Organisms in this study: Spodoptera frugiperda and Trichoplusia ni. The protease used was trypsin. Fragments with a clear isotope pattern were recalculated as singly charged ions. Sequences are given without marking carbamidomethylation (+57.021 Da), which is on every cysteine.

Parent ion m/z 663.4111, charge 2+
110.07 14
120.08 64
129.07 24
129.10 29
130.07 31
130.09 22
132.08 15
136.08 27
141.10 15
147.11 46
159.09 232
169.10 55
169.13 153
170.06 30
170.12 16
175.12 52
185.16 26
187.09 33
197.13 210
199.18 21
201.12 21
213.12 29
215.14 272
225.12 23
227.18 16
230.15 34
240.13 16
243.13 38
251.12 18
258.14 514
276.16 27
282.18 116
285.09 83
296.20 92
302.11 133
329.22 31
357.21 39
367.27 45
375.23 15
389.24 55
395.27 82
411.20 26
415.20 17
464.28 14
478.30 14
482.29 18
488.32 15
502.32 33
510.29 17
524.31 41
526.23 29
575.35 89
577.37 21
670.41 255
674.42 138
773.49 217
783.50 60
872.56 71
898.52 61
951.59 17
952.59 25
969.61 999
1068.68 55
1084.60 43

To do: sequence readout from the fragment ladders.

Precursor at m/z 663.4111 and 2+, hence neutral mass 1324.808 Da.

y series (read from the C-terminus; start 19.018, water plus a proton):
y1 175.12: +156.10 = R
y3 375.23: +200.11 = a gap, perhaps L/I + S, or T + V
y4 488.32: +113.09 = L/I
y5 575.35: +87.03 = S
y6 674.42: +99.07 = V
y7 773.49: +99.07 = V
y8 872.56: +99.07 = V
y9 969.61: +97.05 = P
y10 1068.68: +99.07 = V
MH+ minus the last y ion: 257.13 = a gap, perhaps A + W, or E + K, or R + T

b series, N-terminal end first, starting from the mass of a proton (1.007):
b 258.14: +257.13 = a gap, perhaps A + W, or E + K, or R + T
b 357.21: +99.07 = V
b 951.59: +594.38 = a gap of unknown composition
From the last b ion up to MH+ less water: 356.21 = a gap of unknown composition

Result: (257.13 Da)VPVVVSL(200.11 Da)R, incomplete where a mass is shown. L is written for L/I.

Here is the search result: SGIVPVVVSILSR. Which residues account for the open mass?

257.13 = SGI (calculated 257.138)
200.11 = LS (calculated 200.116)
Peptide mass: 1324.808 Da (calculated).

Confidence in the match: secure, 99%
Interpreted peaks: 175.12 is y1 | 375.23 is y3 | 488.32 is y4 | 575.35 is y5 | 674.42 is y6 | 773.49 is y7 | 872.56 is y8 | 969.61 is y9 | 1068.68 is y10 | 258.14 is b3 | 357.21 is b4 | 951.59 is b10 | 240.13 is b3-18 | 230.15 is a3 | 329.22 is a4 | 169.13 is internal VP-28 | 197.13 is internal VP | 199.18 is internal IL-28 | 201.12 is internal SI | 227.18 is internal IL | 296.20 is internal VPV | 395.27 is internal VPVV | 482.29 is internal PVVVS